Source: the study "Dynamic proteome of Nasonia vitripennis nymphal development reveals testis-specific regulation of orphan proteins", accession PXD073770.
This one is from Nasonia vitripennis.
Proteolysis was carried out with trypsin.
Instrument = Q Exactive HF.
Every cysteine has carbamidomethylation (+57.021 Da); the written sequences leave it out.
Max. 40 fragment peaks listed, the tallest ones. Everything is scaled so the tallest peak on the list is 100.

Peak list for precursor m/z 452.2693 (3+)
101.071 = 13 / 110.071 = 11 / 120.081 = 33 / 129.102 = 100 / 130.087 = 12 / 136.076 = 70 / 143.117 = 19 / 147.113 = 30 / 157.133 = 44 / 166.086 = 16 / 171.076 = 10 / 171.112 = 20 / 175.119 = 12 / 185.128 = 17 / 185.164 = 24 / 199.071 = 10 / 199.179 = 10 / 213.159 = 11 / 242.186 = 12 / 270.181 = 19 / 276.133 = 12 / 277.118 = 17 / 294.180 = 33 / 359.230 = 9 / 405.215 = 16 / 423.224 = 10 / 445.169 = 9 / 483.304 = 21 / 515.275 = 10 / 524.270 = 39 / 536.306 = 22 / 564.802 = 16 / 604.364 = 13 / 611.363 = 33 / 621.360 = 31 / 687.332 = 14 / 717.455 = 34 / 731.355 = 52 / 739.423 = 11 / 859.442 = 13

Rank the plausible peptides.
1. LGIVLKPEDKDK (0.99)

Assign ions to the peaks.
{"129.102": "y1-H2O", "731.355": "y6", "621.360": "y11 2+", "147.113": "y1", "536.306": "y9 2+", "171.112": "b2", "270.181": "int. GIV", "143.117": "a2", "130.087": "y1-NH3"}

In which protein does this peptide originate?
Tr-type G domain-containing protein (A0A7M7G7I0), residues 305 to 316.

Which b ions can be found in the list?
b2.

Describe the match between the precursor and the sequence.
The expected m/z is 452.2695, making the error -0.5 ppm.

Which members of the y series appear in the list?
y1, y6, y9 and y11.